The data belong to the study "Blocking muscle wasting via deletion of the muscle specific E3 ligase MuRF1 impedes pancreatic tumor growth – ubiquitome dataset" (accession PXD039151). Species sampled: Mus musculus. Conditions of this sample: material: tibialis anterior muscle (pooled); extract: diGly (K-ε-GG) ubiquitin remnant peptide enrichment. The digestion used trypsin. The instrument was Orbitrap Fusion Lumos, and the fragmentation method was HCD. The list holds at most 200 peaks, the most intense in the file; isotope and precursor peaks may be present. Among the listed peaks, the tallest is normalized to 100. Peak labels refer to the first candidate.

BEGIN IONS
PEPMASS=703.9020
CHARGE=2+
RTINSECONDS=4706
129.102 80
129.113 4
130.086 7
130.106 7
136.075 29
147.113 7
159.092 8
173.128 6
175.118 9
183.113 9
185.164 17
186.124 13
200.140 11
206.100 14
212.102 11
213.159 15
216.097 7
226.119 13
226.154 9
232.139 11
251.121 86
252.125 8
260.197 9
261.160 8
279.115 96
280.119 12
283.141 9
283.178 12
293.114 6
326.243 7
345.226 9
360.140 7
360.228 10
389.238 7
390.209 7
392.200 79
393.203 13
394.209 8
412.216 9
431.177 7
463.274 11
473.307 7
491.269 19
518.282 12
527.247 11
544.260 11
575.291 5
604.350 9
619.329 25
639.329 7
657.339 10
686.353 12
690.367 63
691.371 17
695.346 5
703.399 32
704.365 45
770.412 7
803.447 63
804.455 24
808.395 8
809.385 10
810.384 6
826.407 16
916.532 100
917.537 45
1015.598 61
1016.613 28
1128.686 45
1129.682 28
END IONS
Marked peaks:
- 147.113: y1
- 260.197: y2
- 389.238: y3
- 518.282: y4
- 619.329: y5
- 690.367: y6
- 803.447: y7
- 916.532: y8
- 1015.598: y9
- 1128.686: y10
- 279.115: b2
- 392.200: b3
- 491.269: b4
- 604.350: b5
- 129.102: y1-18
- 130.086: y1-17
- 251.121: a2
- 463.274: a4
- 185.164: internal LV-28
- 213.159: internal LV
- 261.160: internal FL
- 326.243: internal LVL
- 360.140: internal TEE
- 360.228: internal FLV
- 431.177: internal ATEE
- 130.106: y1-18 M+1
- 252.125: a2 M+1
- 280.119: b2 M+1
- 393.203: b3 M+1
- 691.371: y6 M+1
- 804.455: y7 M+1
- 917.537: y8 M+1
- 1129.682: y10 M+1
Best match: MFLVLIATEELK
Probability correct: 99%
PTMs: none; Chemical formula: C66H111N13O18S; Calculated mass: 1405.7891 Da; Matched intensity: 70%; Cleavages seen: 10 of 11; Protein's organism: Mus musculus; Residues the ladder does not order: M1-F2